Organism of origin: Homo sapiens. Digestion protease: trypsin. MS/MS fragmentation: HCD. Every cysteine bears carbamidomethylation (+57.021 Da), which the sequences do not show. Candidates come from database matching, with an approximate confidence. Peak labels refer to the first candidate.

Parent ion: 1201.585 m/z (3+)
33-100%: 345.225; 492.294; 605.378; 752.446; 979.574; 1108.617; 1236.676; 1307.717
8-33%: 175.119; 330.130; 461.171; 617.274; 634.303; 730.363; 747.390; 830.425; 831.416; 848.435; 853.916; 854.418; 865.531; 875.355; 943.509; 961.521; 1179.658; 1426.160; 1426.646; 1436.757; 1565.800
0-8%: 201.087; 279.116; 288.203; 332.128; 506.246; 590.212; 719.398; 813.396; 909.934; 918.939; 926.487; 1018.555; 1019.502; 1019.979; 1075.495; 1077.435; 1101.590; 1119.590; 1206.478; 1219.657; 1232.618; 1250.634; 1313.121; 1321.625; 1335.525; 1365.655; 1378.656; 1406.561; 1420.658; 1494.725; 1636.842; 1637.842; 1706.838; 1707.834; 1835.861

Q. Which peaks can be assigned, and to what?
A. 175.119 -> y1 | 288.203 -> y2 | 345.225 -> y3 | 492.294 -> y4 | 605.378 -> y5 | 752.446 -> y6 | 865.531 -> y7 | 979.574 -> y8 | 1108.617 -> y9 | 1179.658 -> y10 | 1236.676 -> y11 | 1307.717 -> y12 | 1436.757 -> y13 | 1565.800 -> y14 | 1636.842 -> y15 | 1321.625 -> y25 2+ | 279.116 -> b2 | 506.246 -> b4 | 634.303 -> b6 | 747.390 -> b7 | 848.435 -> b8 | 961.521 -> b9 | 1119.590 -> b11 | 1250.634 -> b12 | 1365.655 -> b13 | 1706.838 -> b17 | 1835.861 -> b18 | 1219.657 -> y11-NH3 | 617.274 -> b6-NH3 | 730.363 -> b7-NH3 | 830.425 -> b8-H2O | 831.416 -> b8-NH3 | 943.509 -> b9-H2O | 1232.618 -> b12-H2O | 719.398 -> a7 | 201.087 -> int. AE | 330.130 -> int. AEE | 332.128 -> int. EMA | 461.171 -> int. EMAE | 1637.842 -> y15 13C | 1707.834 -> b17 13C

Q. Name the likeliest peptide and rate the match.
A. FMLNGALTIGTMDGANVEMAEEAGAENLFIFGLR
Reliability: 99%

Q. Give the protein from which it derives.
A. Glycogen phosphorylase, brain form (PYGB, P11216), residues 682 to 715.